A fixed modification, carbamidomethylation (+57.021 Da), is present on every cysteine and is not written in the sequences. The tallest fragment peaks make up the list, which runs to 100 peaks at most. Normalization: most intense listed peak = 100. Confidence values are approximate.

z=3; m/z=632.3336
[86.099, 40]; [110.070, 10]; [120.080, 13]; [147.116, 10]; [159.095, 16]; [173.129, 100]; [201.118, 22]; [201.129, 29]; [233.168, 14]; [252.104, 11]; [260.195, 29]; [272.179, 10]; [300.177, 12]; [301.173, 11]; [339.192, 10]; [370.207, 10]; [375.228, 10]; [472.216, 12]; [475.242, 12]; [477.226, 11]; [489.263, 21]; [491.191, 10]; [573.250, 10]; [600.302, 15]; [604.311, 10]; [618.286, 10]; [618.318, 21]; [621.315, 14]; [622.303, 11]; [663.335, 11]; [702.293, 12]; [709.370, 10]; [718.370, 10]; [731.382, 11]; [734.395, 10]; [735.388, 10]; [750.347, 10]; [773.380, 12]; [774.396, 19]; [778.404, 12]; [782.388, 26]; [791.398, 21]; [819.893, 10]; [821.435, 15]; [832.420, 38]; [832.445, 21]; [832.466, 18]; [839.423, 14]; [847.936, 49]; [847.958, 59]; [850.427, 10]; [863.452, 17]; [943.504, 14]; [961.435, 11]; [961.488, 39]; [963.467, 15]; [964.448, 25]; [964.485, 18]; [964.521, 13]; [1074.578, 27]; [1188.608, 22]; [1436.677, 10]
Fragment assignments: 260.195 -> y2, 375.228 -> y3, 489.263 -> y4, 618.318 -> y5, 731.382 -> y6, 832.445 -> y7, 961.488 -> y8, 1074.578 -> y9, 1188.608 -> y10, 663.335 -> y11^2+, 791.398 -> y13^2+, 847.936 -> y14^2+, 821.435 -> b7, 600.302 -> y5-H2O, 1436.677 -> y12-NH3, 718.370 -> y12-H2O^2+, 782.388 -> y13-H2O^2+, 839.423 -> y14-NH3^2+, 173.129 -> a2, 370.207 -> internal IQQ, 86.099 -> imm L/I, 110.070 -> imm H
Call: SIIQQHNLETLENDIK (confidence 99%)
Chemical formula: C81H135N23O29
Monoisotopic mass: 1893.9796 Da
Mass error: -0.3 ppm
Matched intensity: 47%
Backbone bonds with an ion: 12 of 15
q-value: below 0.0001
Measured neutral mass: 1893.979 Da
Stretches of unproven order: S1-I2, I15-K16

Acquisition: The sample comes from Homo sapiens. Tryptic peptides from 4 µg cell lysate, injected onto 2 m monolithic silica C18 capillary column (100 µm i.d.), 8 h gradient at 500 nL/min, TripleTOF 5600. Experimental condition: material: induced pluripotent stem cells; strain: 32R1-P32. Protease used: trypsin. Instrument for these spectra: TripleTOF 5600.